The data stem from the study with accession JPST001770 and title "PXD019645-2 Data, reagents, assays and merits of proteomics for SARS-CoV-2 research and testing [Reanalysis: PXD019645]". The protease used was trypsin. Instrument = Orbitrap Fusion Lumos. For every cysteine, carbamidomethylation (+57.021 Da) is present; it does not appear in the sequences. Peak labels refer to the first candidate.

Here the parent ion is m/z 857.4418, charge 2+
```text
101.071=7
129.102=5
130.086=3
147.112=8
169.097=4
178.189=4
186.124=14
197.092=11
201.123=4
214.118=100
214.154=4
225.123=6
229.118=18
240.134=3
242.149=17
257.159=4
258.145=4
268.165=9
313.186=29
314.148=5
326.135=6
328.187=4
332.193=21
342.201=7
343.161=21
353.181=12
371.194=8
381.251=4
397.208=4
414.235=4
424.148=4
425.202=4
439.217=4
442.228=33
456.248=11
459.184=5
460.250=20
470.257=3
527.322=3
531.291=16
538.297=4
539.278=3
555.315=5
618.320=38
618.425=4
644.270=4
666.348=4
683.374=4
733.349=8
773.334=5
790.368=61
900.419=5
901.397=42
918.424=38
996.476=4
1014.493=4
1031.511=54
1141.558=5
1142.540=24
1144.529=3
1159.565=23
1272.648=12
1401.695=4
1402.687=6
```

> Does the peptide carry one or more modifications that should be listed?
No reportable modification.

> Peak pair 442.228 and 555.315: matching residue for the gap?
The separation is 113.087, consistent with leucine or isoleucine (L/I) at residue mass 113.084.

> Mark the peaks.
y1 +K 147.11; y3 +GQ 332.19; y4 +Q 460.25; y5 +A 531.29; y6 +S 618.32; y7 +D 733.35; y8 +G 790.37; y9 +Q 918.42; y10 +L 1031.51; y11 +Q 1159.57; y12 +L 1272.65; y13 +E 1401.70; b2 +VN 214.12; b3 +V 313.19; b4 +E 442.23; b5 +L 555.32; b6 +Q 683.37; y1-H2O 129.10; y1-NH3 130.09; y2-H2O 257.16; y2-NH3 258.15; y8-NH3 773.33; y9-H2O 900.42; y9-NH3 901.40; y10-NH3 1014.49; y11-H2O 1141.56; y11-NH3 1142.54; b2-NH3 197.09; b4-NH3 425.20; b6-NH3 666.35; a2 186.12; a4 414.24; int VE-CO 201.12; int LQ-CO 214.15; int VE 229.12; int LQ 242.15; int QGQ 314.15; int VEL 342.20; int NVE 343.16; int ELQ-H2O 353.18; int ELQ 371.19; int NVEL 456.25; int VELQ 470.26; imm(Q) 101.07; y13 M+1 1402.69

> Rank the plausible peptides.
* VNVELQLQGDSAQGQK (confidence 0.99)

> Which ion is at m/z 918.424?
m/z 918.424 is y9: the last 9 residues (QGDSAQGQK), charge 1+.

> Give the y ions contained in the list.
y1, y3, y4, y5, y6, y7, y8, y9, y10, y11, y12 and y13.

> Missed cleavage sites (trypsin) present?
None present.